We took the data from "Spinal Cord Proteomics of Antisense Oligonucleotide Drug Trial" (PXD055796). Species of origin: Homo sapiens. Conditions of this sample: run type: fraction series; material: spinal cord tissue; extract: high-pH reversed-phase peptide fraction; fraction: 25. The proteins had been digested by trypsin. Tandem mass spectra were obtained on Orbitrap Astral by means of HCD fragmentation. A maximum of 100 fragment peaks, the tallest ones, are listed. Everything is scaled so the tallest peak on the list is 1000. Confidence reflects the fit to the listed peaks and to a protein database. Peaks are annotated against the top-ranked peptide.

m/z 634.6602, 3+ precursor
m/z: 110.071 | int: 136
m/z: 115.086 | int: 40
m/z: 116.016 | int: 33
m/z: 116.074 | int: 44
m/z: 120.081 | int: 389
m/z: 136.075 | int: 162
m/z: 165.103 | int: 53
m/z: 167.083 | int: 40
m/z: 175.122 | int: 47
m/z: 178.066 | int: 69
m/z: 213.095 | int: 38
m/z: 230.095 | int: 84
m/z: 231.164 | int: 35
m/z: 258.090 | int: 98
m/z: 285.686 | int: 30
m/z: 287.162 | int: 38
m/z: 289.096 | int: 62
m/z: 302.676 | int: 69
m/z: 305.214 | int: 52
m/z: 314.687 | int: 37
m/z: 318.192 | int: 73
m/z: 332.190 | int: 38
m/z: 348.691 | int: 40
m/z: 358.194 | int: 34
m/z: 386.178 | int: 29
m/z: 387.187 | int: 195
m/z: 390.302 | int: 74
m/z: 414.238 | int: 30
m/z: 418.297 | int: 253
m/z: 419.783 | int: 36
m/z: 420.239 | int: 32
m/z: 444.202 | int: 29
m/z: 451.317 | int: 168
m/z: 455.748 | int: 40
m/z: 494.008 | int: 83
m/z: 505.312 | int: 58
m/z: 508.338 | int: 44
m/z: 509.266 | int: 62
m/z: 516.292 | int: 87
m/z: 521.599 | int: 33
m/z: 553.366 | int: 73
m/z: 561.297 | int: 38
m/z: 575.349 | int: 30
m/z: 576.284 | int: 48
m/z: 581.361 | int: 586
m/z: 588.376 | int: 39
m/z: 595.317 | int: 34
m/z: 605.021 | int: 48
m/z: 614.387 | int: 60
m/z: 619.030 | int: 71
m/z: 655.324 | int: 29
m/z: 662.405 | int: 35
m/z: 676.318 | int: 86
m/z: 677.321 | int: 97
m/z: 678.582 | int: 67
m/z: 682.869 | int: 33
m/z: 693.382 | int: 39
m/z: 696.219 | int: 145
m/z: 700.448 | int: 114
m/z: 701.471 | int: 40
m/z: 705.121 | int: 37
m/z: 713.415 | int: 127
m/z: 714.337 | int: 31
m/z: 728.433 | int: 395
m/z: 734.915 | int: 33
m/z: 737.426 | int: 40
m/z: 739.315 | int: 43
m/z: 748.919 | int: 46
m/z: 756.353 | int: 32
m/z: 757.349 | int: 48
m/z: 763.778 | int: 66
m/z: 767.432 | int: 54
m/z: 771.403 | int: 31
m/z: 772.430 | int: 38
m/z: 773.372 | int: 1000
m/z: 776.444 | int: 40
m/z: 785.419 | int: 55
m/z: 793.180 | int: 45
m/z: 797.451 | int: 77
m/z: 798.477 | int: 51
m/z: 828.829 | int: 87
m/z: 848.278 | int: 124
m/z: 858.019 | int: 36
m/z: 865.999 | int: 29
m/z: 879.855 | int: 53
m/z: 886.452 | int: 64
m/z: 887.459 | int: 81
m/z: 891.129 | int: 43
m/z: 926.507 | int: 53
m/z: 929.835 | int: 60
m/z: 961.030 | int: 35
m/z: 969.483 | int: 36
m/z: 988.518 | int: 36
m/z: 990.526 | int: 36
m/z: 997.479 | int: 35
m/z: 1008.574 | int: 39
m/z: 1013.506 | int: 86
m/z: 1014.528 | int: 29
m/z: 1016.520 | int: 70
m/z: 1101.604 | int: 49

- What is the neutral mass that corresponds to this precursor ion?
  Neutral mass: 1900.959 Da; formula: (m/z − 1.00728) × 3.

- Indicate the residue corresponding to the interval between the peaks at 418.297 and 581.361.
  That is a gap of 163.064, so it matches tyrosine (Y) (residue mass 163.063).

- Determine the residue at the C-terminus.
  Arginine (R).

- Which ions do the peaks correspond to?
  175.122,y1
516.292,y5
676.318,y6
773.372,y7
387.187,y7^2+
886.452,y8
1014.528,y9
418.297,b1
581.361,b2
728.433,b3
1016.520,b5
386.178,y4-17
756.353,y7-17
997.479,y9-17
390.302,a1
553.366,a2
700.448,a3
988.518,a5
230.095,internal-PC(+57.02)-28
258.090,internal-PC(+57.02)
289.096,internal-C(+57.02)Q
120.081,imm F
136.075,imm Y
305.214,cleaved tag

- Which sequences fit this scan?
  #1 (+304.21)-IYFC(+57.02)QIPC(+57.02)LNGGR, probability 99%